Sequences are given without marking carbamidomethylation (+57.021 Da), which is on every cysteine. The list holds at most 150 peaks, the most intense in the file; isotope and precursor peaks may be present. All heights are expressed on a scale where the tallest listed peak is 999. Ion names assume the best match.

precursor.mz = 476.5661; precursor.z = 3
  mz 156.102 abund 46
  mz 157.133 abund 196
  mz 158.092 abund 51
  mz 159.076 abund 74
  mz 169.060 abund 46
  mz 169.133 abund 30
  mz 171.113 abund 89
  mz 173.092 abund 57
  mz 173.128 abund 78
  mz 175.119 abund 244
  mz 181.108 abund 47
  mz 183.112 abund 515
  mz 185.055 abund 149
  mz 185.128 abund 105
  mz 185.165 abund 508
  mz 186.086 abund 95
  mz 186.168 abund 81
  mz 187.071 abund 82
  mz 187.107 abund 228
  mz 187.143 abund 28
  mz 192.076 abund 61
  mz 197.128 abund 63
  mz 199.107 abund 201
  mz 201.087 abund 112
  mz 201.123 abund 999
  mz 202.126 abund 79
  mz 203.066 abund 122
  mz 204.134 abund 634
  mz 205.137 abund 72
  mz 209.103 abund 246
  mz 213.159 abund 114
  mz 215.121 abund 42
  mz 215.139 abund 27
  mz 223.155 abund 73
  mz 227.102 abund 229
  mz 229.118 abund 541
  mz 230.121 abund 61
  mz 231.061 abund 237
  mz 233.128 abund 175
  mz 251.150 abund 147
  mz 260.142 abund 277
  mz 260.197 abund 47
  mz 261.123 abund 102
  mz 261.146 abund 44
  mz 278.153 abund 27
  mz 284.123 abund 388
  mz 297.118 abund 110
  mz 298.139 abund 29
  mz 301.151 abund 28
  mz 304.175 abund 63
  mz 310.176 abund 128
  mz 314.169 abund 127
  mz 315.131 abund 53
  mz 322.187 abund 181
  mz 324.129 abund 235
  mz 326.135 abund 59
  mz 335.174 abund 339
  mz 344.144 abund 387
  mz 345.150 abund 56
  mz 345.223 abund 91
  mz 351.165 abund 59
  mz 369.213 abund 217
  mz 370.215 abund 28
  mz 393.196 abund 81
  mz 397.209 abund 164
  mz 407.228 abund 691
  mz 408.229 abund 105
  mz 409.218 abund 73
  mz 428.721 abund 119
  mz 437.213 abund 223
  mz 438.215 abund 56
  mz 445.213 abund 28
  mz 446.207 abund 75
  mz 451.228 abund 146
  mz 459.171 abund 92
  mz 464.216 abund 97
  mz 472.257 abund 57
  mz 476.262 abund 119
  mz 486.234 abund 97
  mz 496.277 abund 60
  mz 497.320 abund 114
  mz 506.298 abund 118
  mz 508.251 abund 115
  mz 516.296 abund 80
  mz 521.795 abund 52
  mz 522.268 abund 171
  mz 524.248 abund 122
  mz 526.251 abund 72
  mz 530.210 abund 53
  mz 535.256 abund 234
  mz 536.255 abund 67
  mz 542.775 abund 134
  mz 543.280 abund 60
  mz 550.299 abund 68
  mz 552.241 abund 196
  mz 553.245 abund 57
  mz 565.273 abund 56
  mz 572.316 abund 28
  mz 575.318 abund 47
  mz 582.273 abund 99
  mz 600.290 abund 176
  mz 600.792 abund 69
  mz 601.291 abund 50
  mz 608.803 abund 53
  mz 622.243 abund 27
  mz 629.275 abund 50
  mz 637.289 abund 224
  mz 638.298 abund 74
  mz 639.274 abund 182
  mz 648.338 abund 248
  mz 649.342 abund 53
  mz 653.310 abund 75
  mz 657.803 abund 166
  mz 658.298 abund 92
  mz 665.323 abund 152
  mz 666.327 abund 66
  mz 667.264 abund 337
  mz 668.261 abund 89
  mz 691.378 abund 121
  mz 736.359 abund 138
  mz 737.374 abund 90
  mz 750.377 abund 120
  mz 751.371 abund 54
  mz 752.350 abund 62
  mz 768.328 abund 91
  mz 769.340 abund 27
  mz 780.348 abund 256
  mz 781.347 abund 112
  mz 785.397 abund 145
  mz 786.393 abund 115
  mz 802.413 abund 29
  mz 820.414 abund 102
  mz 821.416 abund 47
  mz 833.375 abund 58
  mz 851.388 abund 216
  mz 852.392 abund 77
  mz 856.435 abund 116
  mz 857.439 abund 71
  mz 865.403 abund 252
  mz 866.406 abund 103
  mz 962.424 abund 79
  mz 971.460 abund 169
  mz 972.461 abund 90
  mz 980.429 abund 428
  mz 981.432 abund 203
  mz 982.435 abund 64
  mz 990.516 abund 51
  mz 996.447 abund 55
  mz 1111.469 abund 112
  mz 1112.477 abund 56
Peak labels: 204.134 = y2; 335.174 = y3; 464.216 = y4; 535.256 = y5; 648.338 = y6; 785.397 = y7; 856.435 = y8; 428.721 = y8++; 971.460 = y9; 486.234 = y9++; 542.775 = y10++; 600.290 = y11++; 657.803 = y12++; 229.118 = b2; 344.144 = b3; 780.348 = b7; 187.107 = y2-NH3; 446.207 = y4-H2O; 326.135 = b3-H2O; 201.123 = a2; 314.169 = internal LAE; 322.187 = internal AHL; 324.129 = internal DAH; 437.213 = internal LDAH; 445.213 = internal LAEM; 451.228 = internal HLAE; 459.171 = internal DDLD; 202.126 = a2 isotope; 205.137 = y2 isotope; 230.121 = b2 isotope; 345.150 = b3 isotope; 438.215 = internal LDAH isotope; 536.255 = y5 isotope; 543.280 = y10++ isotope; 600.792 = y11++ isotope; 601.291 = y11++ 2nd isotope; 649.342 = y6 isotope; 781.347 = b7 isotope; 786.393 = y7 isotope; 857.439 = y8 isotope; 972.461 = y9 isotope
Sequence: LDDLDAHLAEMKG
Posterior probability: 0.99
Modifications: none; Calculated monoisotopic mass: 1426.6762 Da; Precursor error: +0.2 ppm; Bonds covered: 11 of 12; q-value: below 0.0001; Precursor neutral mass: 1426.676 Da; Order not shown by the fragments: K12-G13

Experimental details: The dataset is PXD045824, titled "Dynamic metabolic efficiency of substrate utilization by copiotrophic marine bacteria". Species listed for the study: Alteromonas macleodii and Ruegeria pomeroyi DSS-3. Conditions of this sample: strain: DSS-3; material: cells; medium: acetate. Protease for the digest: trypsin. Data were collected on Orbitrap Fusion.